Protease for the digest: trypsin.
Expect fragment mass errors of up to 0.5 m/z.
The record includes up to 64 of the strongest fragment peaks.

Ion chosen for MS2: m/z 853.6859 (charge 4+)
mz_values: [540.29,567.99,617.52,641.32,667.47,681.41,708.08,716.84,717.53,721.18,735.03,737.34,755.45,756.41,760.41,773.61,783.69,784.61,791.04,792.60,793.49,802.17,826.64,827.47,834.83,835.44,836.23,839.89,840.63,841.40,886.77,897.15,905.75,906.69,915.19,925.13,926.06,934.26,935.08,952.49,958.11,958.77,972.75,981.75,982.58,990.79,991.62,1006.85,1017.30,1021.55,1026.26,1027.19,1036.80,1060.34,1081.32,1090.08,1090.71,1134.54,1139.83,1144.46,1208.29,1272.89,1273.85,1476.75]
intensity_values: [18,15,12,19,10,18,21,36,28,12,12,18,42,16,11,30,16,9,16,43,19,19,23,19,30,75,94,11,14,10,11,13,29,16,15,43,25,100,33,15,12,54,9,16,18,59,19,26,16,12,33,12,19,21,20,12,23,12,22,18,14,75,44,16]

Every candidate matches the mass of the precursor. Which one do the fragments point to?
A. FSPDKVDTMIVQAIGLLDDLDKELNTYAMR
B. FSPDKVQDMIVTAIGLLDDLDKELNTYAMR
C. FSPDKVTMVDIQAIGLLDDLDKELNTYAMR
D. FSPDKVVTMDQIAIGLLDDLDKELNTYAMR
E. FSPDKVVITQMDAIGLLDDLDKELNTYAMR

FSPDKVDTMIVQAIGLLDDLDKELNTYAMR (A). The b and y ion matches total 30 for A, 22 for B, 26 for C, 22 for D and 22 for E.

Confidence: 99%
What each peak is: y_4 at 540.29, y_5 at 641.32, y_6 at 755.45, y_12++ at 735.03, y_13++ at 792.60, y_15++ at 905.75, y_16++ at 934.26, y_17++ at 990.79, y_18++ at 1026.26, y_19++ at 1090.08, y_20++ at 1139.83, y_20+++ at 760.41, b_9 at 1021.55, b_10 at 1134.54, b_10++ at 567.99, b_12++ at 681.41, b_13++ at 716.84, b_14++ at 773.61, b_15++ at 802.17, b_17++ at 915.19, b_18++ at 972.75, b_21++ at 1144.46, b_22++ at 1208.29, b_23++ at 1272.89, y_6-H2O at 737.34, y_6 iso1 at 756.41